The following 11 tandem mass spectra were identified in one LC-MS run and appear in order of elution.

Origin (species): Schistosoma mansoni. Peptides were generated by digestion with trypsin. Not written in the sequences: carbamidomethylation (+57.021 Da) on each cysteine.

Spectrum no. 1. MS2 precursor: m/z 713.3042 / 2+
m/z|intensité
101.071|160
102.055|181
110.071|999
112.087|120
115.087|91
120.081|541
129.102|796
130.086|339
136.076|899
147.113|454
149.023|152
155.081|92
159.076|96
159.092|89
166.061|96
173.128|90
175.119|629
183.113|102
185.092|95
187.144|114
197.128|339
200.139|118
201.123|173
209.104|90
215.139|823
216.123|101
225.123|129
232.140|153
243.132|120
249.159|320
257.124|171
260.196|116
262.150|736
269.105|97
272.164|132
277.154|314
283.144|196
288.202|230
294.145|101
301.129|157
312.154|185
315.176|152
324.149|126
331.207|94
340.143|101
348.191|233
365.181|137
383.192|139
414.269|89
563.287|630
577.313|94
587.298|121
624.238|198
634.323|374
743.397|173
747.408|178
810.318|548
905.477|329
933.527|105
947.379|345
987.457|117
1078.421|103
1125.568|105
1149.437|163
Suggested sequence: IYAMHWCSDSR (high, 99%)
Error: -1.9 ppm; Protein match: Guanine nucleotide-binding protein subunit beta (G4VA12)
Fragment assignments:
H immonium	110.07
R-NH3 immonium	112.09
Y immonium	136.08
W immonium	159.09
y1	175.12
a2	249.16
y2	262.15
b2	277.15
int(AMH)	340.14
b3	348.19
y5	624.24
y6	810.32
y7	947.38
y8	1078.42

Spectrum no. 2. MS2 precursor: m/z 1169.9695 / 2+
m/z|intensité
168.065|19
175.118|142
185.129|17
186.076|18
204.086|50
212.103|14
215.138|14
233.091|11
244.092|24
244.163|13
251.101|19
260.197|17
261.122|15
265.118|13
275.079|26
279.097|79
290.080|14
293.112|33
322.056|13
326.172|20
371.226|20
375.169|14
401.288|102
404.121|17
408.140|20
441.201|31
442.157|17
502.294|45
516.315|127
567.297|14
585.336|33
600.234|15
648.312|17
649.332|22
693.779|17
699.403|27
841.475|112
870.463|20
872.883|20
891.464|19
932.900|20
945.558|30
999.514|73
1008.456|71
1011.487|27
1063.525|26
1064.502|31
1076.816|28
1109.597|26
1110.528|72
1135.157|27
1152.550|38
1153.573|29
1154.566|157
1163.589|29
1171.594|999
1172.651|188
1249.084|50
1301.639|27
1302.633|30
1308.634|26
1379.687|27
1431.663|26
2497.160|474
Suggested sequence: YDYENCESSQGDEIM(+15.99)NQLK (fairly high, 90%)
Error: -5.2 ppm; Protein match: phosphoglucomutase (alpha-D-glucose-1,6-bisphosphate-dependent) (A0A5K4FE41)
Fragment assignments:
a2	251.10
y2	260.20
b2	279.10
y3-NH3	371.23
b3	442.16
y4	502.29
y5-CH4SO	585.34
y5	649.33
y7	891.46
y9-CH4SO	999.51
y9	1063.53

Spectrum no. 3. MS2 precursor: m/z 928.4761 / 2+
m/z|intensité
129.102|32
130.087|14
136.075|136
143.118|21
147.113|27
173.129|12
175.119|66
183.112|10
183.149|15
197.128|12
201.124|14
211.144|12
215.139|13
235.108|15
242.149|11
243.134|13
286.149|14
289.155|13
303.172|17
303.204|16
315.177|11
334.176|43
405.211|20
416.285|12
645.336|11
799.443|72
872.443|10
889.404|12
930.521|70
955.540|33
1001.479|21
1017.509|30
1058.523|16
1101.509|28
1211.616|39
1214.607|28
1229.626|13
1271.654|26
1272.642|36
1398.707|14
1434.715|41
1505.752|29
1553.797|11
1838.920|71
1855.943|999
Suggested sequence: GIYAYGFERPSAIQQR (fairly high, 90%)
Error: -0.0 ppm; Protein match: RNA helicase (G4VEF4)
Fragment assignments:
Y immonium	136.08
a2	143.12
y1	175.12
y2-NH3	286.15
y2	303.17
b3	334.18
b4	405.21
y7	799.44
y8	955.54
y10-NH3	1214.61
y11-NH3	1271.65
y12-NH3	1434.72
y13-NH3	1505.75
precursor	1855.94

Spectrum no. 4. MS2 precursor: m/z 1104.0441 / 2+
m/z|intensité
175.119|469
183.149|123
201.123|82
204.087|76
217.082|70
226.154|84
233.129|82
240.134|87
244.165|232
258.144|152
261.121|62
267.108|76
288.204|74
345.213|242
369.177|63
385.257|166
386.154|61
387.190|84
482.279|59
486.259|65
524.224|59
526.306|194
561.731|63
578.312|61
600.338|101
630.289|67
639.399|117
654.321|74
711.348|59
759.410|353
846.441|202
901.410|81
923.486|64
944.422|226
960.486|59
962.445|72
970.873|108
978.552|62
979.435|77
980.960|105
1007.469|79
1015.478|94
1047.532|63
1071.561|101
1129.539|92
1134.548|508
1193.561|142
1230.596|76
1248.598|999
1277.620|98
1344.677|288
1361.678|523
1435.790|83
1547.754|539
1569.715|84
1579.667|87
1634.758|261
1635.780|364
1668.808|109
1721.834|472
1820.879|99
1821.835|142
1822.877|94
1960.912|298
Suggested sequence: KEEVSSWLNSSNSPYNPIR (high, 99%)
Error: +3.7 ppm
Fragment assignments:
y1	175.12
int(PY-CO)	233.13
b2-H2O	240.13
b2	258.14
int(PY)	261.12
y2	288.20
b3-H2O	369.18
y3	385.26
b3	387.19
y4-NH3	482.28
b4	486.26
y6	759.41
y7	846.44
y8	960.49
y9	1047.53
y10	1134.55
y11-H2O	1230.60
y11	1248.60
y12-NH3	1344.68
y12	1361.68
y13	1547.75
y15	1721.83
y16	1820.88

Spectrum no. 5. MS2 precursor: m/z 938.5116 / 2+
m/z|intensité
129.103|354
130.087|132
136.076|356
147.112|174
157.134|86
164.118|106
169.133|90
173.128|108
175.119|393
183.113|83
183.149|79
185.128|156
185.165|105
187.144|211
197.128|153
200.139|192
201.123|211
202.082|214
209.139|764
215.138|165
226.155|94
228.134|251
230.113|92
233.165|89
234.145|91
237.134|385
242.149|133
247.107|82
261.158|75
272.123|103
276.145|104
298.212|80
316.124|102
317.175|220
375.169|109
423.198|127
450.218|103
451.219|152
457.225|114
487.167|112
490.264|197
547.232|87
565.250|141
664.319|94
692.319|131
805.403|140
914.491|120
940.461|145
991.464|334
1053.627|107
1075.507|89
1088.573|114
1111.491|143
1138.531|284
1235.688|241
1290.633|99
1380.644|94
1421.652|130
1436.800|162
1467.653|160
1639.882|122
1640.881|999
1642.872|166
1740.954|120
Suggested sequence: HVGFSINNATFSTLVLR (fairly high, 90%)
Error: +4.5 ppm; Protein match: Family C2 unassigned peptidase (C02 family) (A0A3Q0KJ03)
Fragment assignments:
y1	175.12
a2	209.14
b2	237.13
b3-H2O	276.15
b9	940.46
y15	1639.88

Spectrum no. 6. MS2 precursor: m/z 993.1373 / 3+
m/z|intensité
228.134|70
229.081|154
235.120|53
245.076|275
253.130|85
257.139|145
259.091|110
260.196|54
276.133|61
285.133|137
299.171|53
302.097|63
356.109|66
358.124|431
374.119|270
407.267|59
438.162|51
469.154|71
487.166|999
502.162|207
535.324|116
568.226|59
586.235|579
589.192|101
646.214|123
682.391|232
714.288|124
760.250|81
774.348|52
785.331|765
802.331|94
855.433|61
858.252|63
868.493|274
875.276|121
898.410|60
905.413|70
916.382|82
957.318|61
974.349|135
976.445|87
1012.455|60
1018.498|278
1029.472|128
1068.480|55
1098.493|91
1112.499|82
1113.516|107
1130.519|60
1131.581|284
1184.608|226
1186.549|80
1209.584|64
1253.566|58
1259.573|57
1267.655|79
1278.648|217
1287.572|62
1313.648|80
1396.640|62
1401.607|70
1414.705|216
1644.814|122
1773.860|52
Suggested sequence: GNVPASCKEENLTYTEGCVSVFGAFLK (fairly high, 90%)
Error: -3.2 ppm
Fragment assignments:
b3-H2O	253.13
y2	260.20
y3	407.27
y5	535.32
y6	682.39
y8	868.49
y11	1184.61
y12	1313.65
y13	1414.71

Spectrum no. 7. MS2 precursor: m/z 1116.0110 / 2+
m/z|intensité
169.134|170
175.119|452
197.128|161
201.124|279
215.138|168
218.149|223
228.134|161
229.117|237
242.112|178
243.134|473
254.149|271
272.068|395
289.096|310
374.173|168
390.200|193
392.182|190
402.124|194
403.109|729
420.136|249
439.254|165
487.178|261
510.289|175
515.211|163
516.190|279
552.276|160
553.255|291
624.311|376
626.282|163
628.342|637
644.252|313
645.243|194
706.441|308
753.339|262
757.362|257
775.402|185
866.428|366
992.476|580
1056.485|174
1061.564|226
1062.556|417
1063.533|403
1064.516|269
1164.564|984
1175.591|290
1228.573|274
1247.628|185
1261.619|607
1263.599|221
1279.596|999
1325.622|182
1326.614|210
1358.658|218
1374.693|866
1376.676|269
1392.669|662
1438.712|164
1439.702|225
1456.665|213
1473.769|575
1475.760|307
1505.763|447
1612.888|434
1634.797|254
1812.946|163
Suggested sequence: QCMLEILDTAGTEQFTAM(+15.99)R (fairly high, 90%)
Error: +0.3 ppm
Fragment assignments:
y1	175.12
b2-NH3	272.07
b2	289.10
b3-H2O	402.12
b3-NH3	403.11
b3	420.14
b4-H2O	515.21
b4-NH3	516.19
b5-H2O	644.25
b5-NH3	645.24
y9-CH4SO	992.48
y9	1056.49
y11-CH4SO	1164.56
y11	1228.57
y12-CH4SO	1279.60
y13-CH4SO	1392.67
y13	1456.67
y14-CH4SO	1505.76
y15-CH4SO	1634.80
Apparently also in the isolation window: GTLEDQIVQANPVLEAYGNAK [z=2] - y2 218.15, y5 552.28, y10 1061.56, y13 1374.69, y14 1473.77

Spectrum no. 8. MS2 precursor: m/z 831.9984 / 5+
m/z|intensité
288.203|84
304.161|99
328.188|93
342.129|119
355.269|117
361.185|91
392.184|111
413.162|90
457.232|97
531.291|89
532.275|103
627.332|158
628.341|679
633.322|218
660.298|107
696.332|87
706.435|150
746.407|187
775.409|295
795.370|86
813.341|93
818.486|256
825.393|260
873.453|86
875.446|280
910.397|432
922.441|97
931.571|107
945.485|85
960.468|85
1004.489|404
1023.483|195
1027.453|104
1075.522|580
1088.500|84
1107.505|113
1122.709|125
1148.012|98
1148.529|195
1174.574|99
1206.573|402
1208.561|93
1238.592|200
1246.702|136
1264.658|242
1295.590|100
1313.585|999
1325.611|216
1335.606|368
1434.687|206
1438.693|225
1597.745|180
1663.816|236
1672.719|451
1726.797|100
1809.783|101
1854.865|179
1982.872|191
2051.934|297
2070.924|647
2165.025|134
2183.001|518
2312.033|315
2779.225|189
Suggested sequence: KLLPPPTCIEDIPEDAESVELHPFDPEFDHQQQER (fairly high, 90%)
Error: +0.6 ppm; Protein match: Putative hsp40, subfamily A, members 1,2,4 (G4V805)
Fragment assignments:
y2	304.16
int(PED)	342.13
b3	355.27
y6	825.39
b11	1264.66
y10	1313.59
y13	1672.72
y14	1809.78
y16	2051.93
y23	2779.23

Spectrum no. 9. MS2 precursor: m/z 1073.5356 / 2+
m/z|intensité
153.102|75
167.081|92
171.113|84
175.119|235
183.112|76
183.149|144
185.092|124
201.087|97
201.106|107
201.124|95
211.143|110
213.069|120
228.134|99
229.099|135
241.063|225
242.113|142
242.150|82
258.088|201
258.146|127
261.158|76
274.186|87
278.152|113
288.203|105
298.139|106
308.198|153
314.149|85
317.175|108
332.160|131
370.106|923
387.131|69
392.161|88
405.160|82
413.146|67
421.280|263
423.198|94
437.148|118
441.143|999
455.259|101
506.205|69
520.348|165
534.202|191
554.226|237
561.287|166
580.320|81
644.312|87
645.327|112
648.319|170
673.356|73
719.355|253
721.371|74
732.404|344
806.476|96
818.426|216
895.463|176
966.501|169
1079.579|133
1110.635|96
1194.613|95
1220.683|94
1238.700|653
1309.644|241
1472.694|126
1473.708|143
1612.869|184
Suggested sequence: TPCFECLPPLIVASGLDEK (fairly high, 90%)
Error: +3.7 ppm; Protein match: Ubiquitin-like modifier-activating enzyme 5 (G4VPP3)
Fragment assignments:
a2	171.11
y2-H2O	258.15
b4	506.21
y5	561.29
y6	648.32
y7	719.36
y8	818.43
y12-H2O	1220.68
y12	1238.70

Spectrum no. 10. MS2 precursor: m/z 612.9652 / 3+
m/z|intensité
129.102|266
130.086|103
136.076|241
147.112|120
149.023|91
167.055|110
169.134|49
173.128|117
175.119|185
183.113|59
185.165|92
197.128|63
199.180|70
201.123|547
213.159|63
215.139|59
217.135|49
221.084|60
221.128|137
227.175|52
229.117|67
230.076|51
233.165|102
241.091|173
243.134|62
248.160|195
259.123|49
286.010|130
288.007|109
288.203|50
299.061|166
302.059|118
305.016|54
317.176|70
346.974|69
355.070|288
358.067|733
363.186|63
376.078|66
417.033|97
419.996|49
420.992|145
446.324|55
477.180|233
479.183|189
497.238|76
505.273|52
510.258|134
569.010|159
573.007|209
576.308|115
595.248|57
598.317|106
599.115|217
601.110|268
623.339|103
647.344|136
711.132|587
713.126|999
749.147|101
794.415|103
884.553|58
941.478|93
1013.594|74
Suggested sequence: DLNDVHEMFLLFDTK (fairly high, 90%)
Error: -1.4 ppm; Protein match: Essential myosin light chain (Q26572)
Fragment assignments:
y1-H2O	129.10
y1-NH3	130.09
y1	147.11
a2	201.12
b2	229.12
y2	248.16
y3	363.19
y4	510.26
y5	623.34

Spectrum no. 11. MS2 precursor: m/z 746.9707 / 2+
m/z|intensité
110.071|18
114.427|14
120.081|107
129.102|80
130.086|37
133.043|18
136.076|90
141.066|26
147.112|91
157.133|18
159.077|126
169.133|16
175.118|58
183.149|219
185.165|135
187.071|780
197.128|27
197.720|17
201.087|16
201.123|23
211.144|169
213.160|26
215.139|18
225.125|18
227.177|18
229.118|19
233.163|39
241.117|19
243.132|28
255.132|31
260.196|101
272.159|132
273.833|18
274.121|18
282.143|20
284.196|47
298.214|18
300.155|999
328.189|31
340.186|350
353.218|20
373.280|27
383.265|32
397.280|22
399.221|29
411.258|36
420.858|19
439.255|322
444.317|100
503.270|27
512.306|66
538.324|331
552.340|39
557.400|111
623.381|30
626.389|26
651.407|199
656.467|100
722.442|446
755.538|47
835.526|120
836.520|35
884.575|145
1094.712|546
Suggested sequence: GELVPLEVVLALLK (high, 99%)
Error: -0.5 ppm
Fragment assignments:
y1-H2O	129.10
y1-NH3	130.09
y1	147.11
a2	159.08
int(VP-CO)	169.13
int(PL-CO)	183.15
int(LV-CO)	185.17
b2	187.07
int(VP)	197.13
int(EV-CO)	201.12
int(PL)	211.14
int(LV)	213.16
int(EL-CO)	215.14
int(EL-H2O)	225.13
int(LL)	227.18
int(EV)	229.12
int(EL)	243.13
y2	260.20
a3	272.16
b3-H2O	282.14
int(VLA)	284.20
int(LAL)	298.21
b3	300.16
int(EVV)	328.19
int(PLE)	340.19
y3	373.28
int(VVLA)	383.27
int(VLAL)	397.28
b4	399.22
int(ELVP)	439.26
y4	444.32
int(PLEVV)	538.32
y5	557.40
int(PLEVVL)	651.41
y6	656.47
y7	755.54
y8	884.58
y10	1094.71